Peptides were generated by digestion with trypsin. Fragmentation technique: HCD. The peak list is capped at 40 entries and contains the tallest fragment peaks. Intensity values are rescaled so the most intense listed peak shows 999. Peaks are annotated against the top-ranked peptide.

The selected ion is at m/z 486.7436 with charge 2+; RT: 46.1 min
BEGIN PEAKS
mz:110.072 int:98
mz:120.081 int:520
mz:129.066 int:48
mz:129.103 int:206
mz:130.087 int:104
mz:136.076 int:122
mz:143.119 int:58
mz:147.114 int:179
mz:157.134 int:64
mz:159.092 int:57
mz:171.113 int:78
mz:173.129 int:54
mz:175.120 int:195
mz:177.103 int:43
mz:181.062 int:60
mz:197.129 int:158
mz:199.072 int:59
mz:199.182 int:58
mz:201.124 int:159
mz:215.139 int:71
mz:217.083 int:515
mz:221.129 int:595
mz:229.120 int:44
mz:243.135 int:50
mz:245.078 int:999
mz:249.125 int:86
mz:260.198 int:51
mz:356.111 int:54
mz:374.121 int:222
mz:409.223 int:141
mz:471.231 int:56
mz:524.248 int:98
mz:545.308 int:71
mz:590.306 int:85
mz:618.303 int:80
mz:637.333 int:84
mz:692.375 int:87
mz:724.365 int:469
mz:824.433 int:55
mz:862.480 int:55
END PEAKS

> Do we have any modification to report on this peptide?
No.

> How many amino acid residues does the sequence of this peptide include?
A total of 8 residues.

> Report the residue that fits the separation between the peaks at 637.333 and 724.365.
Observed difference: 87.032. Matching residue: serine (S). Residue mass: 87.032.

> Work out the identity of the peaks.
120.081: Imm-F, 175.120: y1, 221.129: a2, 249.125: b2, 409.223: y3, 524.248: y4, 637.333: y5, 724.365: y6

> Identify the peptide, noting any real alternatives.
TFSLDFSR 99%

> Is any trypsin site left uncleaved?
No missed sites.